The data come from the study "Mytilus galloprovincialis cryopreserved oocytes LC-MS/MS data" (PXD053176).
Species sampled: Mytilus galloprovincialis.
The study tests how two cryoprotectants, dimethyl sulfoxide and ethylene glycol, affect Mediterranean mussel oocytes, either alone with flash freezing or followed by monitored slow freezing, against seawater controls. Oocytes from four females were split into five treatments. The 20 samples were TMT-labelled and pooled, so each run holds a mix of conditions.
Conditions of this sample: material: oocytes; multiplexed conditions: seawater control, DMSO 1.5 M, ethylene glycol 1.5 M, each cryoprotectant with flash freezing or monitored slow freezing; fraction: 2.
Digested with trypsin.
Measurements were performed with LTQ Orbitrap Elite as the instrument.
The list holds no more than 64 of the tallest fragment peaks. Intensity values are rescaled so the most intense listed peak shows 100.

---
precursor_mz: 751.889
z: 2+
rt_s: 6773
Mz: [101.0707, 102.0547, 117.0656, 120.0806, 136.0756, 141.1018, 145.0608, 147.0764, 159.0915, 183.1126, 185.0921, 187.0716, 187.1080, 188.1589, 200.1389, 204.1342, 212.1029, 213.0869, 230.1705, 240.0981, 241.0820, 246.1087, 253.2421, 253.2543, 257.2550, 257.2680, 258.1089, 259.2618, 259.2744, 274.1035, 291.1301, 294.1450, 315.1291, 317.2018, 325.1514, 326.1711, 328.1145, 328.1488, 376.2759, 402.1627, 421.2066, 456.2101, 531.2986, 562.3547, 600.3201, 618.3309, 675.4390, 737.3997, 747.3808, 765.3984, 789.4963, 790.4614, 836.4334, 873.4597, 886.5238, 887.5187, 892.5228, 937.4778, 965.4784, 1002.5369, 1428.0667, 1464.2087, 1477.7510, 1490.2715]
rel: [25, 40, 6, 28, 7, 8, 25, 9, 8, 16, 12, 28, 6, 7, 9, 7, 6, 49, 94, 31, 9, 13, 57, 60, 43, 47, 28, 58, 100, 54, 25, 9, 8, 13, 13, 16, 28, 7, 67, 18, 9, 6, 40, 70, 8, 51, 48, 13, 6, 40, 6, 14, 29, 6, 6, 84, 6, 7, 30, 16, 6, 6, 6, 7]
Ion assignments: y(1) +K(+229.16) = 376.28, y(2) +W = 562.35, y(3) +L = 675.44, y(4) +D = 790.46, y(5) +P = 887.52, y(6) +D = 1002.54, b(2) +SG = 145.06, b(3) +E = 274.10, b(4) +Q = 402.16, a(2) = 117.07, a(3) = 246.11, int GEQ = 315.13, int PDL = 326.17, int DPD = 328.11, imm(Q) = 101.07, imm(E) = 102.05, imm(W) = 159.09, cleaved tag = 230.17
Ranked matches: {"SGEQVDPDLWK(+229.16)": "confident, 99%"}
Calculated monoisotopic mass: 1501.7616 Da | Explained intensity: 39% | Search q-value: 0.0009 | Organism: Mytilus galloprovincialis | Measured neutral mass: 1501.763 Da | Order not shown by the fragments: S1-G2